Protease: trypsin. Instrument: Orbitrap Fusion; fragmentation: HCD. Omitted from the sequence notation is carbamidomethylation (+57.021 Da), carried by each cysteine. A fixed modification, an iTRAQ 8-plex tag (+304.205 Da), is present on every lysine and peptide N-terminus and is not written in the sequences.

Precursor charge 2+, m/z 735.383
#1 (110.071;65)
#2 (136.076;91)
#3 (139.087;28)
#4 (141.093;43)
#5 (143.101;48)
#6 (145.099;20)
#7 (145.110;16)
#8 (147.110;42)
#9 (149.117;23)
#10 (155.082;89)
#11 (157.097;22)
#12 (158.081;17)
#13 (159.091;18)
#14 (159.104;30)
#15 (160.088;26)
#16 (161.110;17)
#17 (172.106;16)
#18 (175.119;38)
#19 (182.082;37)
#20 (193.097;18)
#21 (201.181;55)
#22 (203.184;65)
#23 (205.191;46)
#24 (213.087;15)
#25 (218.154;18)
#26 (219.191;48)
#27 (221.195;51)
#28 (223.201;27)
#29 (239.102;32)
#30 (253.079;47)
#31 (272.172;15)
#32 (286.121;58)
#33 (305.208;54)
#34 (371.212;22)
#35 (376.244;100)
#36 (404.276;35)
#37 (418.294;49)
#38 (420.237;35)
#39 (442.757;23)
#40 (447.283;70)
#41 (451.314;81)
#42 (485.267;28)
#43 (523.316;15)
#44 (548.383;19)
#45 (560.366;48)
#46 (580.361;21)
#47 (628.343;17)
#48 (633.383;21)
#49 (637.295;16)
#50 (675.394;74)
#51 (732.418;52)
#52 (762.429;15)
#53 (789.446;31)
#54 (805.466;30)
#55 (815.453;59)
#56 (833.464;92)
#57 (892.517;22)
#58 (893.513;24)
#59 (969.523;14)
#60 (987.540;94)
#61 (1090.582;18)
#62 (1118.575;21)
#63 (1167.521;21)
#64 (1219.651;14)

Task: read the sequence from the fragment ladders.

Precursor m/z 735.383 at 2+ works out to 1468.751 Da neutral mass.

y series | from C-terminus | start H2O + H+ (19.018):
y1 182.082: +163.064 = Y
y2 239.102: +57.020 = G
y 637.295: +398.193 = a gap of unknown composition
From the final y ion to the whole peptide (MH+): 832.46 = a gap of unknown composition

b series, reading in from the N-terminus, initial value a proton (1.007):
b1 376.244: +375.237 = A with the terminal +304.21
b2 447.283: +71.039 = A
b3 560.366: +113.083 = L/I
b4 675.394: +115.028 = D
b5 732.418: +57.024 = G
b6 833.464: +101.046 = T
b8 987.540: +154.076 = a gap that could be G + P
b9 1118.575: +131.035 = M
Subtract the last b ion from the whole peptide (MH+, less water): 333.17 = a gap of unknown composition

Between the cleavages of b 1118.575 and y 239.102, by the precursor mass: 113.09 = L/I

Partial sequence: AALDGT[154.076 Da]MLGY. Mass does not tell L from I, so L stands for either.

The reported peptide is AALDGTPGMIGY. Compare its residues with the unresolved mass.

Gap 154.076 -> PG (154.074)
The peptide's calculated mass is 1468.754 Da.

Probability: 99%
Peak identities: 136.076 [immonium Y] | 182.082 [y1] | 239.102 [y2] | 286.121 [int PGM] | 376.244 [b1] | 447.283 [b2] | 560.366 [b3] | 637.295 [y6] | 675.394 [b4] | 732.418 [b5] | 805.466 [a6] | 815.453 [b6-H2O] | 833.464 [b6] | 969.523 [b8-H2O] | 987.540 [b8] | 1090.582 [a9] | 1118.575 [b9]